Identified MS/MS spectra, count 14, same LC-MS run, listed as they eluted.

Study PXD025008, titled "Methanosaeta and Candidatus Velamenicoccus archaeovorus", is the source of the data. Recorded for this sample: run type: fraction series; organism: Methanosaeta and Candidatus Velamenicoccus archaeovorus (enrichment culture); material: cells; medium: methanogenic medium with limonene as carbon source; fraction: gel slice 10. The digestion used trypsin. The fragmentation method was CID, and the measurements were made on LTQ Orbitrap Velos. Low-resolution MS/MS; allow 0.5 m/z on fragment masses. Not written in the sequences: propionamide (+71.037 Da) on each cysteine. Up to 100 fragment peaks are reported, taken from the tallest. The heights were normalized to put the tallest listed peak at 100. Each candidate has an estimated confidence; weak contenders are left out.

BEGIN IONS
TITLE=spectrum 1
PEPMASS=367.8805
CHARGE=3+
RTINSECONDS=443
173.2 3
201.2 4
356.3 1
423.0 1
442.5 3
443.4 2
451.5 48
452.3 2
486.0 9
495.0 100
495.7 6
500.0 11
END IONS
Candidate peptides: {"ISGTATKPQAK": "99%"}
Modified residues: none; Explained intensity: 84%; Precursor neutral mass: 1100.620 Da; Order not fixed by the main ion series: G3-K11
Peak labels: 495.0: y10 2+, 451.5: y9 2+, 486.0: y10-H2O 2+, 173.2: a2

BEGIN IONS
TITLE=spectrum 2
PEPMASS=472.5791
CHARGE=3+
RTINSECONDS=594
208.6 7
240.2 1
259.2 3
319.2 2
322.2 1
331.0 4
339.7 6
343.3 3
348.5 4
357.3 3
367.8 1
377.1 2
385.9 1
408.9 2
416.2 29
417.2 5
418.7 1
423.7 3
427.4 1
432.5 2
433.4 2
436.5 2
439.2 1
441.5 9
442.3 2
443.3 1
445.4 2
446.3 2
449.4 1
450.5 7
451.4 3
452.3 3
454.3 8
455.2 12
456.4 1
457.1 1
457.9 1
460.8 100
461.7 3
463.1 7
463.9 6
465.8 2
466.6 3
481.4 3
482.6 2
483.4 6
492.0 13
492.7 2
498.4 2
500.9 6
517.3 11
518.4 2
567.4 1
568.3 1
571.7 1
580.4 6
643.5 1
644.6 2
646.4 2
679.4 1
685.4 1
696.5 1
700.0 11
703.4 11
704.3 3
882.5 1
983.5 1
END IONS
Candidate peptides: {"QKLQSQGETPGSR": "99%"}
Modified residues: none; Explained intensity: 34%; Precursor neutral mass: 1414.715 Da; Order not fixed by the main ion series: Q1-K2, L3-Q6, G11-R13
Peak labels: 416.2: y4, 492.0: b9-H2O 2+, 517.3: y5, 703.4: y7, 441.5: b8-H2O 2+, 208.6: y4 2+, 450.5: b8 2+, 500.9: b9 2+, 580.4: y11 2+, 417.2: y4 M+1, 357.3: b6 2+, 704.3: y7 M+1, 481.4: b4-NH3, 259.2: y5 2+, 646.4: y6, 518.4: y5 M+1, 319.2: y3

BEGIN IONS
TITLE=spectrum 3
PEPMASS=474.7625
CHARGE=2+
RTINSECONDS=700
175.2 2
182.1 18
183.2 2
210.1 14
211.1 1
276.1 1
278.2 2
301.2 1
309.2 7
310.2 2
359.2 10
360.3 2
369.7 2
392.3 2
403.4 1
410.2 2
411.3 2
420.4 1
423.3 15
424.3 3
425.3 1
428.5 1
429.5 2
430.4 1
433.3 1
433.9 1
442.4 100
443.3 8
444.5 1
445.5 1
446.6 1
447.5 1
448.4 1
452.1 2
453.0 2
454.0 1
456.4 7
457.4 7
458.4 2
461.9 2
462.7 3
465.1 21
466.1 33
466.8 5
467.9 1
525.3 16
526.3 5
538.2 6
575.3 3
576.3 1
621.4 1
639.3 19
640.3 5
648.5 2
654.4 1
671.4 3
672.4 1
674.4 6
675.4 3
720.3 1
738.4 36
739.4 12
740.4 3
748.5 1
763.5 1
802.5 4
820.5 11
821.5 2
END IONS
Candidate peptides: {"KGDTVAVMK": "90%"}
Modified residues: none; Explained intensity: 14%; Precursor neutral mass: 947.510 Da; Order not fixed by the main ion series: G2-V7, M8-K9
Peak labels: 466.1: p-H2O 2+, 820.5: y8, 359.2: y3-H2O, 671.4: b7, 821.5: y8 M+1, 672.4: b7 M+1

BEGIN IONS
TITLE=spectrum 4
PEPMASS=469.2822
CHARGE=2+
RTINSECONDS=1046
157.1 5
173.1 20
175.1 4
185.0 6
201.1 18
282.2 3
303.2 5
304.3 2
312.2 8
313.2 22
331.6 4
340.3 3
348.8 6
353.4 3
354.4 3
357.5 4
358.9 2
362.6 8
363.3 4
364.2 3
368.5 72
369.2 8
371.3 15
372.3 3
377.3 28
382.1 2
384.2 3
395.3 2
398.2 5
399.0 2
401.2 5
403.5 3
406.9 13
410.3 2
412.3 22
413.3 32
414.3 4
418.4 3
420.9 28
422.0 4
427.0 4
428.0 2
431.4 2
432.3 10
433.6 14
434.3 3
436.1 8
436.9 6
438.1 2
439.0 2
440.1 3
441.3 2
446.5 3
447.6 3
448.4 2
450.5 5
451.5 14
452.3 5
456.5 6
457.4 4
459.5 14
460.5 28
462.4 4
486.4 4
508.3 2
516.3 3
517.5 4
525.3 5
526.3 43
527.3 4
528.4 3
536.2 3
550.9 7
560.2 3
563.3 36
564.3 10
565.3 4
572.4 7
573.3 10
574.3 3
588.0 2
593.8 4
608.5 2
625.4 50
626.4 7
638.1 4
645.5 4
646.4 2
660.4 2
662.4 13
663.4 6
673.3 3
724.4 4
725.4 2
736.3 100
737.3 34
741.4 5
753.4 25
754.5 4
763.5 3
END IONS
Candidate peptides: {"ALQVITHR": "99%"}
Modified residues: none; Explained intensity: 30%; Precursor neutral mass: 936.550 Da; Order not fixed by the main ion series: A1-L2
Peak labels: 625.4: y5, 526.3: y4, 413.3: y3, 460.5: p-H2O 2+, 377.3: y6 2+, 753.4: y6, 313.2: b3, 412.3: b4, 312.2: y2, 185.0: b2, 525.3: b5, 527.3: y4 M+1, 414.3: y3 M+1, 754.5: y6 M+1, 175.1: y1, 763.5: b7

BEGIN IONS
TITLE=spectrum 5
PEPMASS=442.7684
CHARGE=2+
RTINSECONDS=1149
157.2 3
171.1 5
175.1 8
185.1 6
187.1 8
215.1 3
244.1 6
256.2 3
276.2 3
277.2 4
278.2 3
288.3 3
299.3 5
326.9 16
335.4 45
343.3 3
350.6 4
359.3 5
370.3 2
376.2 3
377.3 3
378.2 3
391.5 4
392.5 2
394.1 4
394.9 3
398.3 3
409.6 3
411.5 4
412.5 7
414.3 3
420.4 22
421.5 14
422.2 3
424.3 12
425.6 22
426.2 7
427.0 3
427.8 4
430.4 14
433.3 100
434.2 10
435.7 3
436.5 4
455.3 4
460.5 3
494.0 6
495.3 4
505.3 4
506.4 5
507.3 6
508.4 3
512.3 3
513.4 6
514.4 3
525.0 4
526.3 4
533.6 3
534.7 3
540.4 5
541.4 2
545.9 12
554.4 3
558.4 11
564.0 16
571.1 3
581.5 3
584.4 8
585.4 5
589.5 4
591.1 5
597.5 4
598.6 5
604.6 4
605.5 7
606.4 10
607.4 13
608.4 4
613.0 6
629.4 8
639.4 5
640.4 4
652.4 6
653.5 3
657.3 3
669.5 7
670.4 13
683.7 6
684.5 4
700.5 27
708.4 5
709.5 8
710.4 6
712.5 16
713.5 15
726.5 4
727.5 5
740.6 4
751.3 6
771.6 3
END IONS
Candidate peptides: {"LAAAQAAIR": "99%"}
Modified residues: none; Explained intensity: 26%; Precursor neutral mass: 883.522 Da; Order not fixed by the main ion series: L1-A2
Peak labels: 433.3: p-H2O 2+, 700.5: y7, 430.4: y4, 558.4: y5, 629.4: y6, 175.1: y1, 359.3: y3, 526.3: b6, 597.5: b7, 455.3: b5, 256.2: b3, 288.3: y2

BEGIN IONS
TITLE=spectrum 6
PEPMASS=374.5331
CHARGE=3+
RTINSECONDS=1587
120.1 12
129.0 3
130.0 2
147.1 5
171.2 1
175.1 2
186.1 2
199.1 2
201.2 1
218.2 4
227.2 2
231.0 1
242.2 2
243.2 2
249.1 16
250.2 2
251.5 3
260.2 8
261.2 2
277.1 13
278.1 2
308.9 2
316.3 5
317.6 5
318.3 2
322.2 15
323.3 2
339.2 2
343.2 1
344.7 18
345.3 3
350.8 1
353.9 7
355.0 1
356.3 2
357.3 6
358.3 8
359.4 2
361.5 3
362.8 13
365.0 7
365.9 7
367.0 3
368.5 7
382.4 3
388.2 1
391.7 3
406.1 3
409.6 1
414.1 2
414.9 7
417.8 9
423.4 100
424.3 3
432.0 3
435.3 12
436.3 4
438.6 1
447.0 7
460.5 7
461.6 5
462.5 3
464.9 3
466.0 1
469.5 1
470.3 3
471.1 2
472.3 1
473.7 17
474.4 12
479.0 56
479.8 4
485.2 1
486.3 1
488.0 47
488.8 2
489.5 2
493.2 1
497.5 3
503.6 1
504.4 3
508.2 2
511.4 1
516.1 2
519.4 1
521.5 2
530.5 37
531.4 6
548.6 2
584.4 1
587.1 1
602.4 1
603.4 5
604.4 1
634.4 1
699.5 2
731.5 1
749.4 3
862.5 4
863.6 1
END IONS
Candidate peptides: {"FENKDDILK": "99%"}
Modified residues: none; Explained intensity: 45%; Precursor neutral mass: 1120.577 Da; Order not fixed by the main ion series: F1-E2, N3-K4
Peak labels: 423.4: y7 2+, 479.0: y8-H2O 2+ or b8-H2O 2+, 488.0: y8 2+ or b8 2+, 249.1: a2, 277.1: b2, 120.1: immonium F, 260.2: y2 or b4 2+, 317.6: b5 2+, 603.4: y5, 147.1: y1, 862.5: b7, 749.4: b6, 129.0: y1-H2O, 863.6: b7 M+1, 604.4: y5 M+1

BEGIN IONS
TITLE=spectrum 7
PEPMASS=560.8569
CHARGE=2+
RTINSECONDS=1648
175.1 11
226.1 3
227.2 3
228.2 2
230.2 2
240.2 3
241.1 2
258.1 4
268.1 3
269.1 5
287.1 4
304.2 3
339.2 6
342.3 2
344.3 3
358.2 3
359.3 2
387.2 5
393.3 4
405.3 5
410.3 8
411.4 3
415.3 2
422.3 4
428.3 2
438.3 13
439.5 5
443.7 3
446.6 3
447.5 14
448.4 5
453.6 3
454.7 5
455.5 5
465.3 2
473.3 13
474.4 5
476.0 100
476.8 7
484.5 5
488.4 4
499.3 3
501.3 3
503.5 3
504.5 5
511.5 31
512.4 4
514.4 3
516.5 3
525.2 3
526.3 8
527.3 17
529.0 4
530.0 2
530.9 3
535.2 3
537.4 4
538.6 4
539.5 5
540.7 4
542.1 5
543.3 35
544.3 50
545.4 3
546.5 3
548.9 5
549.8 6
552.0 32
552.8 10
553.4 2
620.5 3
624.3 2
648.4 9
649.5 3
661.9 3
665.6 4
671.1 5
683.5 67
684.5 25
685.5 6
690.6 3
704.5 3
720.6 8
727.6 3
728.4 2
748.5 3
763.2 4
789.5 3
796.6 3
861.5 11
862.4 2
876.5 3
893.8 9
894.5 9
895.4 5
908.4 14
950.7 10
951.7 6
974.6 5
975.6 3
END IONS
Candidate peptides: {"VAGPIPLPTKK": "99%"}
Modified residues: none; Explained intensity: 44%; Precursor neutral mass: 1119.699 Da; Order not fixed by the main ion series: P6-L7, P8-K10
Peak labels: 476.0: y9 2+, 683.5: y6, 552.0: p-H2O 2+, 511.5: y10 2+, 684.5: y6 M+1, 447.5: y8 2+, 473.3: y4, 438.3: b5, 950.7: y9, 648.4: b7, 951.7: y9 M+1, 974.6: b10, 439.5: b5 M+1, 474.4: y4 M+1, 975.6: b10 M+1, 649.5: b7 M+1, 796.6: y7

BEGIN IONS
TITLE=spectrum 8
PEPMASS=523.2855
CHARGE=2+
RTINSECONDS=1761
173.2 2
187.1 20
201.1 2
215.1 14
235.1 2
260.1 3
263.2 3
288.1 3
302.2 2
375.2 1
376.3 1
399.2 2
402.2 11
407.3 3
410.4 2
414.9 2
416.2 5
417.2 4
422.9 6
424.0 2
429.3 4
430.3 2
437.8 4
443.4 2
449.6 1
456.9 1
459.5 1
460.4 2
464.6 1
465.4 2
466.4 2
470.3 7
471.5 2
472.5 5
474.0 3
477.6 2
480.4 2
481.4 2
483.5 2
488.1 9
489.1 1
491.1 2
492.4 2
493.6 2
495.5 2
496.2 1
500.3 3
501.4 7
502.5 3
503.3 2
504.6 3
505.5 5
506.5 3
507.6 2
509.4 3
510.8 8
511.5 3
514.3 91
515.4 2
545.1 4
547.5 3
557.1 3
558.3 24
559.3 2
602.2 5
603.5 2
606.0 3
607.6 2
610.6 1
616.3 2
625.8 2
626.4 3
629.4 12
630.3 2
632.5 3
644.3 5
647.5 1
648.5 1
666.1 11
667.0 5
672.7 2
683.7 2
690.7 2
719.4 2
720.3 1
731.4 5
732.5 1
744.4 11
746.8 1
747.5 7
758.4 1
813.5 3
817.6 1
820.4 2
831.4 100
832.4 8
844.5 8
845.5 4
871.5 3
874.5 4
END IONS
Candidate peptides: {"TLSDAGVNIR": "99%"}
Modified residues: none; Explained intensity: 60%; Precursor neutral mass: 1044.556 Da; Order not fixed by the main ion series: T1-L2, N8-I9
Peak labels: 831.4: y8, 514.3: p-H2O 2+, 558.3: y5, 187.1: a2, 215.1: b2, 629.4: y6, 744.4: y7, 402.2: y3, 488.1: b5, 832.4: y8 M+1, 501.4: y4, 470.3: b5-H2O, 644.3: b7, 502.5: y4 M+1, 626.4: b7-H2O, 871.5: b9, 630.3: y6 M+1, 559.3: y5 M+1, 302.2: b3, 489.1: b5 M+1

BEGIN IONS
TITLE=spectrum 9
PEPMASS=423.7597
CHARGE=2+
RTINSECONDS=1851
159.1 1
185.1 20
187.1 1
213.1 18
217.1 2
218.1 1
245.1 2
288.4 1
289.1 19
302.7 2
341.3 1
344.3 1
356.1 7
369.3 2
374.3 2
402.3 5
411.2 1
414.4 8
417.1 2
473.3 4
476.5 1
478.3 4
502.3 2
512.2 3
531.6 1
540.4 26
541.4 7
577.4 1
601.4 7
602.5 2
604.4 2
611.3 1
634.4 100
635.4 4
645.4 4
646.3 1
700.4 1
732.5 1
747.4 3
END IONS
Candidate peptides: {"VIGVTMVK": "99%"}
Modified residues: none; Explained intensity: 65%; Precursor neutral mass: 845.505 Da; Order not fixed by the main ion series: T5-M6, V7-K8
Peak labels: 634.4: y6, 185.1: a2, 289.1: y5 2+, 213.1: b2, 601.4: b6, 635.4: y6 M+1, 478.3: y4, 747.4: y7, 602.5: b6 M+1

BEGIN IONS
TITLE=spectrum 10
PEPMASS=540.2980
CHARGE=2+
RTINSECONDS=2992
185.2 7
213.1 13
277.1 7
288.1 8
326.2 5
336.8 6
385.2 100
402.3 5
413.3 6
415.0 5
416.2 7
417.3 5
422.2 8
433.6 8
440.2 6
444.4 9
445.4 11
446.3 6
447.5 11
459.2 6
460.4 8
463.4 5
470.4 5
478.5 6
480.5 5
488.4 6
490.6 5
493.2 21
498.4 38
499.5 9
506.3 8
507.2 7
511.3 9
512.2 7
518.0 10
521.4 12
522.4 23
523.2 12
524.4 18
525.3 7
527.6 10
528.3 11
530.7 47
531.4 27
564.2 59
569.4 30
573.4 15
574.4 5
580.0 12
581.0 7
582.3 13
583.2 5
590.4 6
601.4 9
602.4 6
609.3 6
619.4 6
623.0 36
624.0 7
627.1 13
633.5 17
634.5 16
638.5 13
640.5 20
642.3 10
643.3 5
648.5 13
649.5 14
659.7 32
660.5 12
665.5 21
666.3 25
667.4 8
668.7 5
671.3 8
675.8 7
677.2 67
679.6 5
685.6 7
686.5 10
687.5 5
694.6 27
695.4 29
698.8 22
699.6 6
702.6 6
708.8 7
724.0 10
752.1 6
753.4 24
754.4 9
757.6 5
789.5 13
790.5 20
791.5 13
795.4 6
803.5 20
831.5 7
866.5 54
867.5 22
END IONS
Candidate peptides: {"EFYAAIPIR": "99%"}
Modified residues: none; Explained intensity: 29%; Precursor neutral mass: 1078.581 Da; Order not fixed by the main ion series: E1-F2, I8-R9
Peak labels: 385.2: y3, 564.2: b5-H2O, 498.4: y4, 569.4: y5, 695.4: b6, 531.4: p-H2O 2+, 493.2: b4-H2O, 803.5: y7, 640.5: y6, 582.3: b5, 511.3: b4, 499.5: y4 M+1, 288.1: y2, 422.2: b3-H2O, 277.1: b2, 440.2: b3, 583.2: b5 M+1

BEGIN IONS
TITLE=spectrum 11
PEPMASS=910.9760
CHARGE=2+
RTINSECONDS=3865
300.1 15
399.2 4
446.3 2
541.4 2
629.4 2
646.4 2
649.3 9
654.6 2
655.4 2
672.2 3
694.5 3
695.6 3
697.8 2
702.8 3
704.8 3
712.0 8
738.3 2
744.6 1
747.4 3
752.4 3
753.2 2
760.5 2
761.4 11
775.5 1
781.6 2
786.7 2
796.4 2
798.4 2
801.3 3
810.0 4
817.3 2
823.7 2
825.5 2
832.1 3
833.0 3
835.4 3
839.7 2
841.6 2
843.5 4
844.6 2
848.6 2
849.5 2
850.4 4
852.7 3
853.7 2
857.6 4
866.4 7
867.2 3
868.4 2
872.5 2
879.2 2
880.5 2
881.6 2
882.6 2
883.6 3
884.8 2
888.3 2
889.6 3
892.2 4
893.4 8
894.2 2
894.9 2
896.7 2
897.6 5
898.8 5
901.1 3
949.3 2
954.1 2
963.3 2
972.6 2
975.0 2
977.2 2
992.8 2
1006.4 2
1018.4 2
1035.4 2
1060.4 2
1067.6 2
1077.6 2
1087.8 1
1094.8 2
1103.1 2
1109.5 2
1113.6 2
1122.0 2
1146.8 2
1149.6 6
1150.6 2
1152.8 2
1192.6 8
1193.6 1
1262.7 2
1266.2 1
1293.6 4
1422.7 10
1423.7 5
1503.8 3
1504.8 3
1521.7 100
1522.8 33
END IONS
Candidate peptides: {"ISLMNIGDKGYTEVPLA": "99%"}
Modified residues: none; Explained intensity: 52%; Precursor neutral mass: 1819.937 Da; Order not fixed by the main ion series: I1-I6, G7-Y11, P15-A17
Peak labels: 1521.7: b14, 1522.8: b14 M+1, 300.1: y3, 761.4: b14 2+, 1422.7: b13, 712.0: b13 2+, 1192.6: b11, 1149.6: y11, 1423.7: b13 M+1, 1293.6: b12, 399.2: y4, 1504.8: b14-NH3, 672.2: b6, 1503.8: b14-H2O, 655.4: b6-NH3, 1150.6: y11 M+1, 1193.6: b11 M+1

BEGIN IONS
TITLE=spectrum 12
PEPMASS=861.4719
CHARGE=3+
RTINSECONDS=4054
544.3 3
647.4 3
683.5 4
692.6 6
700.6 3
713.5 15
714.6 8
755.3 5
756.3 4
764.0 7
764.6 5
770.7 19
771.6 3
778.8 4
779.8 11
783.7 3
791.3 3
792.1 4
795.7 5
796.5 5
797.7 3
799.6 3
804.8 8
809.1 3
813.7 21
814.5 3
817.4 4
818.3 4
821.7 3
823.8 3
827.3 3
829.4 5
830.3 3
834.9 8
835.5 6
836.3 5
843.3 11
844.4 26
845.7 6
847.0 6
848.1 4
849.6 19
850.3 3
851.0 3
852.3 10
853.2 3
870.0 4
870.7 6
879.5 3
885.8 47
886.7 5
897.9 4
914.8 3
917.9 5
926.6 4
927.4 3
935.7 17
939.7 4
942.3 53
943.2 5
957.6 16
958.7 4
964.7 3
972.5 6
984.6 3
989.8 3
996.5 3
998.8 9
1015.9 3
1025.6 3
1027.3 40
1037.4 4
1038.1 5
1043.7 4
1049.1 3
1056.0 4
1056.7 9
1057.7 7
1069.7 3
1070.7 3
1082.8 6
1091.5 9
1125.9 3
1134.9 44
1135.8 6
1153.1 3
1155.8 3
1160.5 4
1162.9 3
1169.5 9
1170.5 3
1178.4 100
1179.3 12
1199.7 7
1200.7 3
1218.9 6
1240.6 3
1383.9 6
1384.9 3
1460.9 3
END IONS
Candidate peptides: {"NLSSQGLITERPMVVIMPLNEIK": "99%"}
Modified residues: none; Explained intensity: 56%; Precursor neutral mass: 2581.394 Da; Order not fixed by the main ion series: N1-L2, T9-E10, P12-M13, P18-K23
Peak labels: 1178.4: y21 2+, 942.3: y16 2+, 885.8: y15 2+, 1134.9: y20 2+, 1027.3: y18 2+, 844.4: y7, 813.7: b15 2+, 770.7: y13 2+, 935.7: b17 2+, 957.6: y8, 713.5: y6, 1091.5: y19 2+, 1056.7: y9, 998.8: y17 2+, 1057.7: y9 M+1, 1199.7: b11, 1383.9: y12, 958.7: y8 M+1, 1043.7: b10, 1200.7: b11 M+1, 1155.8: y10, 1384.9: y12 M+1, 1025.6: b10-H2O

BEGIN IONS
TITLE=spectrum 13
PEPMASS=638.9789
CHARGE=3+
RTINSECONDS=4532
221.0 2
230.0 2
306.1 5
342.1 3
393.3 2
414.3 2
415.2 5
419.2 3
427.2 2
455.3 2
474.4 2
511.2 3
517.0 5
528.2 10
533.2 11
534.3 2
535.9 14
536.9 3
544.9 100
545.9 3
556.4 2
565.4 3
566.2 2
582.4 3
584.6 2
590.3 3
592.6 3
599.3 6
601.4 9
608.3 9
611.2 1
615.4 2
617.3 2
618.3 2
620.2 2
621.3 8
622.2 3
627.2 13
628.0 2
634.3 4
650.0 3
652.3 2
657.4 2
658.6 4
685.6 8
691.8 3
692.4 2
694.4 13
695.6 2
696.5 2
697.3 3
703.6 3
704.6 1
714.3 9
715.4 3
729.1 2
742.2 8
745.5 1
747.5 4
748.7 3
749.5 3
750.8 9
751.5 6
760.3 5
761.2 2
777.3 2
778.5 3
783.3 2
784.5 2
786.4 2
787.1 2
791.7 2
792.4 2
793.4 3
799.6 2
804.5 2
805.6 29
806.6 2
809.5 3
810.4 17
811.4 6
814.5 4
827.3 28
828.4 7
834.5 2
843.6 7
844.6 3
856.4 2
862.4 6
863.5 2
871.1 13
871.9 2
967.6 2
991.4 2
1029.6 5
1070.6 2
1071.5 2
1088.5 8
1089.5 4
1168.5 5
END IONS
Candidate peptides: {"DNNALADIPEDLTNLMR": "99%"}
Modified residues: none; Explained intensity: 63%; Precursor neutral mass: 1913.915 Da; Order not fixed by the main ion series: D1-N2
Peak labels: 544.9: y9 2+, 805.6: b15 2+, 827.3: b8, 810.4: b8-NH3, 535.9: y9-H2O 2+, 871.1: b16 2+, 694.4: y12 2+, 533.2: y4, 528.2: b5, 601.4: y10 2+, 750.8: y13 2+, 714.3: b7, 1088.5: y9, 828.4: b8 M+1, 862.4: y7, 811.4: b8-NH3 M+1, 599.3: b6, 1168.5: b11, 306.1: y2, 415.2: b4, 747.5: y6, 634.3: y5, 1089.5: y9 M+1, 691.8: b13 2+, 419.2: y3, 715.4: b7 M+1, 511.2: b5-NH3, 617.3: y5-NH3, 230.0: b2, 991.4: y8, 786.4: y14 2+, 534.3: y4 M+1, 863.5: y7 M+1

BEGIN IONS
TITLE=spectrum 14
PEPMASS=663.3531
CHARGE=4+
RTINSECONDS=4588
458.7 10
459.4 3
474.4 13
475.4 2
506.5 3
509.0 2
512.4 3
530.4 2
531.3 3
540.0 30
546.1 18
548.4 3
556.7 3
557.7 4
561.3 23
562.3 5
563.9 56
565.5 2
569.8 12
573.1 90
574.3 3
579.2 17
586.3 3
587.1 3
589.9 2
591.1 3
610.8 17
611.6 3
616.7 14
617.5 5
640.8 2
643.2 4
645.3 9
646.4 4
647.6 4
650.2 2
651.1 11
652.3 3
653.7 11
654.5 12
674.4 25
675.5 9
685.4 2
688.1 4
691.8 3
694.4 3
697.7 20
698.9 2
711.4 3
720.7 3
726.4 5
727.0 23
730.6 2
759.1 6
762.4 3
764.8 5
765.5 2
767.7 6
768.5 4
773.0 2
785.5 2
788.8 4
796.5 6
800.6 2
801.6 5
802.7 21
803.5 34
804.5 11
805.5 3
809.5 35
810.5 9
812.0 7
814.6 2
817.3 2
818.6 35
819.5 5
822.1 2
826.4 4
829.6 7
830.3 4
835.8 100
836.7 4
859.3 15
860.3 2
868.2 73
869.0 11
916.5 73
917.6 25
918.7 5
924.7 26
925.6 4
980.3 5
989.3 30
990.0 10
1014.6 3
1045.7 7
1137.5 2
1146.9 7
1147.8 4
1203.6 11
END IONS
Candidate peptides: {"AKIEDMIKEIESM(ox)TVLELSDLVK": "95%"}
Modified residues: oxidation on M13; Explained intensity: 54%; Precursor neutral mass: 2649.383 Da; Order not fixed by the main ion series: A1-E11, M13-T14, D20-L21
Peak labels: 835.8: b22 3+, 916.5: y8, 868.2: b15 2+, 818.6: b14 2+, 809.5: b14-H2O 2+, 803.5: y7, 989.3: b17 2+, 924.7: b16 2+, 917.6: y8 M+1, 674.4: y6, 561.3: y5, 802.7: b21 3+, 697.7: b18 3+, 546.1: b14 3+, 579.2: b15 3+, 474.4: y4, 1203.6: b21 2+, 651.1: b11 2+, 804.5: y7 M+1, 458.7: y8 2+, 675.5: y6 M+1, 562.3: y5 M+1, 694.4: b12 2+, 475.4: y4 M+1